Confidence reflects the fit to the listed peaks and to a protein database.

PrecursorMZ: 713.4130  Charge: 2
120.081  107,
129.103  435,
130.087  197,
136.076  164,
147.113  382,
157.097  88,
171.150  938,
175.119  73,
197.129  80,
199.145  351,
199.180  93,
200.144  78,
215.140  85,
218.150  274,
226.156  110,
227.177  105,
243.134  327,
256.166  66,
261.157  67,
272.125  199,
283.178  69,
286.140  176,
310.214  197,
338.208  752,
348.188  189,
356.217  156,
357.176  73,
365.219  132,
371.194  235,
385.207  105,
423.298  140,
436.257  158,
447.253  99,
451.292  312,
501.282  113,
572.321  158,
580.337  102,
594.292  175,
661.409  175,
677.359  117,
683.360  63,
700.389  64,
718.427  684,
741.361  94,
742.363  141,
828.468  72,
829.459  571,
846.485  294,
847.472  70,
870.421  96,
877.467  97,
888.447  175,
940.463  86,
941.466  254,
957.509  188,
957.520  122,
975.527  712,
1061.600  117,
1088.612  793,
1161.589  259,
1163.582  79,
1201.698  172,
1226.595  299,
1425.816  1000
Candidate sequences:
  [-17.0265]-QIILEQGPKAFAK: highly likely, 90%
Mods: cyclisation to pyroglutamate on the N-terminus | Molecular formula: C67H108N16O18 | Calculated monoisotopic mass: 1424.8028 Da | Bonds covered: 10 of 12 | Source protein: Pyruvate carboxylase (SMACR_05967, A0A8S8ZUM7) | Position in protein: 516-528 | Organism: Sordaria macrospora | Precursor neutral mass: 1424.811 Da | Residues the ladder does not order: Q1-I2, P8-K9
Ion assignments: 120.081 = immonium F | 129.103 = y1-H2O | 130.087 = y1-NH3 | 147.113 = y1 | 197.129 = a2 | 199.180 = int. II-CO | 215.140 = int. LE-CO | 218.150 = y2 | 226.156 = int. PK | 227.177 = int. II | 243.134 = int. LE | 283.178 = int. GPK | 310.214 = a3 | 338.208 = b3 | 356.217 = int. ILE | 365.219 = y3 | 371.194 = int. LEQ | 423.298 = a4 | 436.257 = y4 | 451.292 = b4 | 580.337 = b5 | 661.409 = y6 | 718.427 = y7 | 829.459 = y8-NH3 | 846.485 = y8 | 957.520 = y9-H2O | 975.527 = y9 | 1061.600 = b10 | 1088.612 = y10 | 1201.698 = y11 | 1425.816 = prec

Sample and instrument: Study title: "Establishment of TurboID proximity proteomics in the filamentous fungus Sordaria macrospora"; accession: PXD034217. Sampled organism(s): Sordaria macrospora. Recorded for this sample: material: mycelium; medium: Sordaria Westergaard's medium with 50 nM biotin and 40 mg/L arginine; time: 4 days growth; treatment: biotin boost 10 µM, 30 min; extract: biotin affinity purification (Strep-Tactin). Peptides were generated by digestion with trypsin. The data come from Q Exactive HF. Where isotope peaks gave a fragment's charge, it was converted to its singly charged m/z.